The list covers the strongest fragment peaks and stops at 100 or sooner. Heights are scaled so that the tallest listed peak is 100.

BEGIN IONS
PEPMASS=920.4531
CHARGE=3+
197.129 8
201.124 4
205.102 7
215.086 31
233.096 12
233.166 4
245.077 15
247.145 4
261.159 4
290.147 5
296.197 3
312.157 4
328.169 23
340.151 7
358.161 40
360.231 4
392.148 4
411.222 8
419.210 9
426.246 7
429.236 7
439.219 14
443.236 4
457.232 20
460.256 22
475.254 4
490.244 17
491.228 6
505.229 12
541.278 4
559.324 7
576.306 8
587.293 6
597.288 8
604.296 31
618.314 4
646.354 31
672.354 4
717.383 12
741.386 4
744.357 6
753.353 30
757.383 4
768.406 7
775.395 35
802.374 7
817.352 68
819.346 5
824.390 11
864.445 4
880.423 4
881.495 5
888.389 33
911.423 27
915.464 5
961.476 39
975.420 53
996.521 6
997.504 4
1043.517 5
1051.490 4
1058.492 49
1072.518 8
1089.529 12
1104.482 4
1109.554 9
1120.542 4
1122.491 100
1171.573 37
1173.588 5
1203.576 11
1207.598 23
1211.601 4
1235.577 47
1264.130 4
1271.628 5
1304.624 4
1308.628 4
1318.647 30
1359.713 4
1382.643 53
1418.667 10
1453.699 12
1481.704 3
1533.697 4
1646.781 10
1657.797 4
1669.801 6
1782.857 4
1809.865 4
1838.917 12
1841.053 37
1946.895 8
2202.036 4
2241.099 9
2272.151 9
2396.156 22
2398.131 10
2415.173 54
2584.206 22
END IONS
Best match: MTLPVVATHYLDNTNQWESVGIDR
Confidence in the match: 0.99
Modified residues: none; Precursor mass error: -0.4 ppm; Intensity explained: 24%; Protein: Complement C3a, tandem duplicate 3 (c3a.3, F1QX13); Protein's organism: Danio rerio; Observed mass: 2758.337 Da
Explained peaks: 961.48 y8; 775.40 y7; 646.35 y6; 215.09 b2-H2O; 328.17 b3-H2O; 1207.60 y21++; 2396.16 y21-H2O; 460.26 y4; 233.10 b2; 1089.53 y9; 1203.58 y10; 1418.67 y12; 1646.78 y14; 1946.90 y16; 1072.52 y9-NH3; 205.10 a2; 559.32 y5; 290.15 y2; 1264.13 y22++; 757.38 y7-H2O; 1304.62 y11; 443.24 b4; 1051.49 y18-NH3++; 1533.70 y13; 296.20 internal PVV

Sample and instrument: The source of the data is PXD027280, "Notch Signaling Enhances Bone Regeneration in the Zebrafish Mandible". The material is from Danio rerio. Sample details: material: regenerating mandible tissue. Digested with trypsin. Analysis was carried out on Q Exactive HF. Note that fragments of known charge are reported as if singly charged.